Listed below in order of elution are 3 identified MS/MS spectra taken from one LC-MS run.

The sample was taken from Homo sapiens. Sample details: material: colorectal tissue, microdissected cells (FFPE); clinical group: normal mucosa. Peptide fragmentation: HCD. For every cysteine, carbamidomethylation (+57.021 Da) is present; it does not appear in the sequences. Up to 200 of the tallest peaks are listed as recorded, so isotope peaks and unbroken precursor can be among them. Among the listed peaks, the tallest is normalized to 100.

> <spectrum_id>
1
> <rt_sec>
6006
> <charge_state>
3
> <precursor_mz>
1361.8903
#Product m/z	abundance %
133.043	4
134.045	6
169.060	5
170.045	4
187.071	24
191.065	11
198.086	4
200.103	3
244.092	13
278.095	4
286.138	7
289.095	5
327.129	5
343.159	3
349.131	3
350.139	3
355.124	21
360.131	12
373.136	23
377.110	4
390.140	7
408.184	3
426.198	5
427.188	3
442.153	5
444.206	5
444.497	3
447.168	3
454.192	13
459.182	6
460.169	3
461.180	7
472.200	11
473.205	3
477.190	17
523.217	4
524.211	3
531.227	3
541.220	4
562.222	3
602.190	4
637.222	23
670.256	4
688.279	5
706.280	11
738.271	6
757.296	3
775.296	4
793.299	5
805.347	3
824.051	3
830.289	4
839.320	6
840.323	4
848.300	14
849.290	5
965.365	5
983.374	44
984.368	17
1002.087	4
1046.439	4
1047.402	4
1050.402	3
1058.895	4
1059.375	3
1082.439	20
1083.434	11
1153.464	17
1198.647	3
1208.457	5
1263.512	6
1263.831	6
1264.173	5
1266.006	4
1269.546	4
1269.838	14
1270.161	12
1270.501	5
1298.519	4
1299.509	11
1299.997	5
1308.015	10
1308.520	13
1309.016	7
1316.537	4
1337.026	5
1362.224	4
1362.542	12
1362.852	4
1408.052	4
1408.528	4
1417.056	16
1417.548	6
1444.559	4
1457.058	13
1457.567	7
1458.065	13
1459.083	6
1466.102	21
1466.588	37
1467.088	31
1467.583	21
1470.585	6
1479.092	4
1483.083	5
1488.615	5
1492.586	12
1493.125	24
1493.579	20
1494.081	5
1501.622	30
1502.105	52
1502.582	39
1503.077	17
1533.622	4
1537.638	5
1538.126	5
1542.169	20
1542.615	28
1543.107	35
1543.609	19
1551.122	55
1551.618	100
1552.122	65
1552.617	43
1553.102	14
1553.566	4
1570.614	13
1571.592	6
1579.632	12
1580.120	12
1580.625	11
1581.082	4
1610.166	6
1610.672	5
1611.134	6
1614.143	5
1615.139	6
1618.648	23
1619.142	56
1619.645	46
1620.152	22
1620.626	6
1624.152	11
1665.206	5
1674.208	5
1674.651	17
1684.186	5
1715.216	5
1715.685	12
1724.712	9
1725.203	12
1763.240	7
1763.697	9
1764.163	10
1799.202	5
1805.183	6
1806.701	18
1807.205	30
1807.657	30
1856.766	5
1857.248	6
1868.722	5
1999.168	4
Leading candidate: EGGEVSCEPSSCGPHETCRPSGGSLGCVAVGSTTCQASGD
Posterior probability: 0.90
Mods: only the fixed ones
Molecular formula: C157H251N51O67S5
Calculated mass: 4082.6405 Da
Precursor mass error: +2.1 ppm
Intensity explained: 65%
Residues the ladder does not order: E1-G2, C7-E8, P9-H15, E16-R19, P20-L25, G26-V28
Ion assignments: 134.045 is y1 | 191.065 is y2 | 278.095 is y3 | 349.131 is y4 | 477.190 is y5 | 637.222 is y6 | 738.271 is y7 | 839.320 is y8 | 983.374 is y10 | 1082.439 is y11 | 1153.464 is y12 | 1618.648 is y32^2 | 1763.240 is y34^2 | 1806.701 is y35^2 | 187.071 is b2 | 244.092 is b3 | 373.136 is b4 | 472.200 is b5 | 848.300 is b8 | 1570.614 is b15 | 1058.895 is b19^2 | 1308.015 is b25^2 | 1466.102 is b28^2 | 1501.622 is b29^2 | 1551.122 is b30^2 | 1579.632 is b31^2 | 459.182 is y5-H2O | 460.169 is y5-NH3 | 965.365 is y10-H2O | 1610.166 is y32-NH3^2 | 1674.208 is y33-H2O^2 | 1674.651 is y33-NH3^2 | 169.060 is b2-H2O | 355.124 is b4-H2O | 454.192 is b5-H2O | 541.220 is b6-H2O | 830.289 is b8-H2O | 1050.402 is b19-NH3^2 | 1299.509 is b25-NH3^2 | 1408.052 is b27-NH3^2 | 1457.058 is b28-H2O^2 | 1492.586 is b29-H2O^2 | 1493.125 is b29-NH3^2 | 1542.169 is b30-H2O^2 | 1542.615 is b30-NH3^2 | 1614.143 is b32-H2O^2 | 1665.206 is b33-NH3^2 | 1715.216 is b34-H2O^2 | 1715.685 is b34-NH3^2 | 444.206 is a5 | 200.103 is internal QA | 286.138 is internal GEV | 289.095 is internal CQ | 343.159 is internal GGEV | 360.131 is internal CQA | 377.110 is internal SCE | 390.140 is internal TCQ | 461.180 is internal TCQA | 133.043 is C(cam) immonium | 473.205 is b5 iso1 | 840.323 is y8 iso1 | 984.368 is y10 iso1 | 1083.434 is y11 iso1 | 1308.520 is b25^2 iso1 | 1309.016 is b25^2 iso2 | 1457.567 is b28-H2O^2 iso1 | 1458.065 is b28-H2O^2 iso2 | 1543.107 is b30-NH3^2 iso1 | 1543.609 is b30-NH3^2 iso2 | 1551.618 is b30^2 iso1 | 1552.122 is b30^2 iso2 | 1552.617 is b30^2 iso3 | 1580.120 is b31^2 iso1 | 1580.625 is b31^2 iso2 | 1610.672 is y32-NH3^2 iso1 | 1619.142 is y32^2 iso1 | 1619.645 is y32^2 iso2 | 1620.152 is y32^2 iso3 | 1807.205 is y35^2 iso1

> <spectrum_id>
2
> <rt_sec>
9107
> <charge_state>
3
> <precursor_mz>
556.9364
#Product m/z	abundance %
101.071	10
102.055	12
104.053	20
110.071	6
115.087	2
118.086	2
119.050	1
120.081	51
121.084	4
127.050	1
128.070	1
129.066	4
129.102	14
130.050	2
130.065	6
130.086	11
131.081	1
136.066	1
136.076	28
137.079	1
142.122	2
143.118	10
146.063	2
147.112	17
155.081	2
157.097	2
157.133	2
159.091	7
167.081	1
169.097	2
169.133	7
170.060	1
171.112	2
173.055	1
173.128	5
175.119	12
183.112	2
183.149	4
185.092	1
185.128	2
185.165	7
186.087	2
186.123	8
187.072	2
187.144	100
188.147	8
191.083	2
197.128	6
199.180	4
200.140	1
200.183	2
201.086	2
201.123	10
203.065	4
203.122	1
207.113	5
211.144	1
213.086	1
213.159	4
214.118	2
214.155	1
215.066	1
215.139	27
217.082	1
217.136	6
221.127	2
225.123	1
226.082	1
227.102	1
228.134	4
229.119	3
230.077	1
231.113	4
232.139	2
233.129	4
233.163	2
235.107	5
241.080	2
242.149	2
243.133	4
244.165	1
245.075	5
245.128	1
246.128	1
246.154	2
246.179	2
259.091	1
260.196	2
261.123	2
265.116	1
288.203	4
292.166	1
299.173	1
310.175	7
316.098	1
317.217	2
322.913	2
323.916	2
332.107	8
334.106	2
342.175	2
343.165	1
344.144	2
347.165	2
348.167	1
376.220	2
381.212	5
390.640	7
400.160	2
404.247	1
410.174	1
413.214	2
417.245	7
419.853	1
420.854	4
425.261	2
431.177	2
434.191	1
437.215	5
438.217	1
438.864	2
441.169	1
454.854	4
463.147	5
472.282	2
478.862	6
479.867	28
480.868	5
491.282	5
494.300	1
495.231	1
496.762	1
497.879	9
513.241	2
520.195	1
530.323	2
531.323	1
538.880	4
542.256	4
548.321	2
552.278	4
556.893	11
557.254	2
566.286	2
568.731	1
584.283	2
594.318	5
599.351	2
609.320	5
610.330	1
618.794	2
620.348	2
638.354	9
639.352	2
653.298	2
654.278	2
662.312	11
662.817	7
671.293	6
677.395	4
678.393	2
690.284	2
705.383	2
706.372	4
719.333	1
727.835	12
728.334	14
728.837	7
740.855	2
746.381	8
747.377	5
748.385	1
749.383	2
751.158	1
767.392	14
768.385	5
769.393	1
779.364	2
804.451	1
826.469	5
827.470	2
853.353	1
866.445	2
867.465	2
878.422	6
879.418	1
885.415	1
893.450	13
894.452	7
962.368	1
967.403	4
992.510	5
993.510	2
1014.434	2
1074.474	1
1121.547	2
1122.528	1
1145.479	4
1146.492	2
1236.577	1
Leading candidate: TLMSDEVFHDIAYK
Posterior probability: 0.99
Mods: none
Molecular formula: C75H113N17O24S
Calculated mass: 1667.7865 Da
Precursor mass error: +0.5 ppm
Intensity explained: 52%
Residues the ladder does not order: T1-L2, D5-E6
Ion assignments: 147.112 is y1 | 310.175 is y2 | 381.212 is y3 | 494.300 is y4 | 609.320 is y5 | 746.381 is y6 | 893.450 is y7 | 992.510 is y8 | 496.762 is y8^2 | 1236.577 is y10 | 618.794 is y10^2 | 662.312 is y11^2 | 727.835 is y12^2 | 215.139 is b2 | 129.102 is y1-H2O | 130.086 is y1-NH3 | 292.166 is y2-H2O | 552.278 is y9-H2O^2 | 197.128 is b2-H2O | 187.144 is a2 | 157.133 is internal IA-CO | 185.128 is internal IA | 201.123 is internal EV-CO | 203.065 is internal SD | 207.113 is internal AY-CO | 217.082 is internal DE-CO | 229.119 is internal EV | 235.107 is internal AY | 245.075 is internal DE | 332.107 is internal SDE | 334.106 is internal MSD | 344.144 is internal DEV | 400.160 is internal FHD | 431.177 is internal SDEV | 437.215 is internal HDIA | 463.147 is internal MSDE | 513.241 is internal EVFH | 102.055 is E immonium | 104.053 is M immonium | 110.071 is H immonium | 120.081 is F immonium | 136.076 is Y immonium | 121.084 is F immonium iso1 | 137.079 is Y immonium iso1 | 188.147 is a2 iso1 | 438.217 is internal HDIA iso1 | 662.817 is y11^2 iso1 | 728.334 is y12^2 iso1 | 728.837 is y12^2 iso2 | 894.452 is y7 iso1 | 993.510 is y8 iso1

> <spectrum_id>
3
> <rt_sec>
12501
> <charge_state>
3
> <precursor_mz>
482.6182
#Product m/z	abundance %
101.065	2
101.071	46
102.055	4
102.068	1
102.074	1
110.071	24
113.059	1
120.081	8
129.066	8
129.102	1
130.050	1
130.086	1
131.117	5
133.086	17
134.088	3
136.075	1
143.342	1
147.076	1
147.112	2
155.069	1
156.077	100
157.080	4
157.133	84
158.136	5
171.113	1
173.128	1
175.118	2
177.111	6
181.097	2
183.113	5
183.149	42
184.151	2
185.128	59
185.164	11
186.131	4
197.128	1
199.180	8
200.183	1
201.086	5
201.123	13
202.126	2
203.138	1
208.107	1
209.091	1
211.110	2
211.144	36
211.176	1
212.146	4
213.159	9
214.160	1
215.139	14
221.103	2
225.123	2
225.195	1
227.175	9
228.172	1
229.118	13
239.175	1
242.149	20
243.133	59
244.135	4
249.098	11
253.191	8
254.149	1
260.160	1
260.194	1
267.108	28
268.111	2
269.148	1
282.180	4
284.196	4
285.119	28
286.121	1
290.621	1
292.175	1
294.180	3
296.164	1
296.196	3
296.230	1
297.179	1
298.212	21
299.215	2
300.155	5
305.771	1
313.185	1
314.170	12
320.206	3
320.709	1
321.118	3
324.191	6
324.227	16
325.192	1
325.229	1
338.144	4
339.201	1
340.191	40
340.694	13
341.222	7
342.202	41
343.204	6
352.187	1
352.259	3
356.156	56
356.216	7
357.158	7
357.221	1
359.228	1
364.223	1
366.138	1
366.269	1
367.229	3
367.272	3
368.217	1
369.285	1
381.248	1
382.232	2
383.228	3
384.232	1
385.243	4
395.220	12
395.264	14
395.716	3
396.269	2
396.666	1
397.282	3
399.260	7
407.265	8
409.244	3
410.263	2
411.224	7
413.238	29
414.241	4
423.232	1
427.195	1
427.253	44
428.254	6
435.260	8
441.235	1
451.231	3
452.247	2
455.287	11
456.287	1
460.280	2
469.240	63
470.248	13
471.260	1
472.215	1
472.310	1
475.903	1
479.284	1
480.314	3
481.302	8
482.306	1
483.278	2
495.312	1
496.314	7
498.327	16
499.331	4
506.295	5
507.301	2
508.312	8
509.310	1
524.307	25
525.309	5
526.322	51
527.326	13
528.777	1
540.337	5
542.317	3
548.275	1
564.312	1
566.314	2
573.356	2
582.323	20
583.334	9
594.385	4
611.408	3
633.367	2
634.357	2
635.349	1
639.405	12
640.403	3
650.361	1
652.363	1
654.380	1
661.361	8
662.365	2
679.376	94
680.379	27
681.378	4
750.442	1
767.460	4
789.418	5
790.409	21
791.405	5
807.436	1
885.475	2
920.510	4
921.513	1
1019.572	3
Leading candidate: ALIEVLQPLIAEH
Posterior probability: 0.99
Mods: none
Molecular formula: C67H112N16O19
Calculated mass: 1444.8290 Da
Precursor mass error: +2.6 ppm
Intensity explained: 81%
Residues the ladder does not order: A1-L2
Ion assignments: 156.077 is y1 | 285.119 is y2 | 356.156 is y3 | 469.240 is y4 | 582.323 is y5 | 679.376 is y6 | 340.191 is y6^2 | 807.436 is y7 | 920.510 is y8 | 185.128 is b2 | 298.212 is b3 | 427.253 is b4 | 526.322 is b5 | 639.405 is b6 | 767.460 is b7 | 267.108 is y2-H2O | 338.144 is y3-H2O | 451.231 is y4-H2O | 564.312 is y5-H2O | 661.361 is y6-H2O | 789.418 is y7-H2O | 790.409 is y7-NH3 | 395.220 is y7-H2O^2 | 452.247 is y8-NH3^2 | 409.244 is b4-H2O | 508.312 is b5-H2O | 750.442 is b7-NH3 | 157.133 is a2 | 399.260 is a4 | 498.327 is a5 | 611.408 is a6 | 183.149 is internal PL-CO | 185.164 is internal VL-CO | 199.180 is internal LI-CO | 201.086 is internal AE | 201.123 is internal EV-CO | 211.144 is internal PL | 213.159 is internal VL | 215.139 is internal IE-CO | 225.123 is internal IE-H2O | 227.175 is internal LI | 229.118 is internal EV | 242.149 is internal LQ | 243.133 is internal IE | 314.170 is internal IAE | 324.191 is internal IEV-H2O | 324.227 is internal PLI | 339.201 is internal LQP | 342.202 is internal IEV | 356.216 is internal LIE | 395.264 is internal PLIA | 455.287 is internal LIEV | 524.307 is internal PLIAE | 101.071 is Q immonium | 102.055 is E immonium | 110.071 is H immonium | 102.074 is Q immonium iso1 | 157.080 is y1 iso1 | 158.136 is a2 iso1 | 184.151 is internal PL-CO iso1 | 186.131 is b2 iso1 | 200.183 is internal LI-CO iso1 | 202.126 is internal EV-CO iso1 | 212.146 is internal PL iso1 | 244.135 is internal IE iso1 | 268.111 is y2-H2O iso1 | 286.121 is y2 iso1 | 299.215 is b3 iso1 | 325.192 is internal IEV-H2O iso1 | 325.229 is internal PLI iso1 | 340.694 is y6^2 iso1 | 343.204 is internal IEV iso1 | 357.158 is y3 iso1 | 357.221 is internal LIE iso1 | 396.269 is internal PLIA iso1 | 428.254 is b4 iso1 | 456.287 is internal LIEV iso1 | 470.248 is y4 iso1 | 499.331 is a5 iso1 | 525.309 is internal PLIAE iso1 | 527.326 is b5 iso1 | 640.403 is b6 iso1 | 662.365 is y6-H2O iso1 | 680.379 is y6 iso1 | 681.378 is y6 iso2 | 921.513 is y8 iso1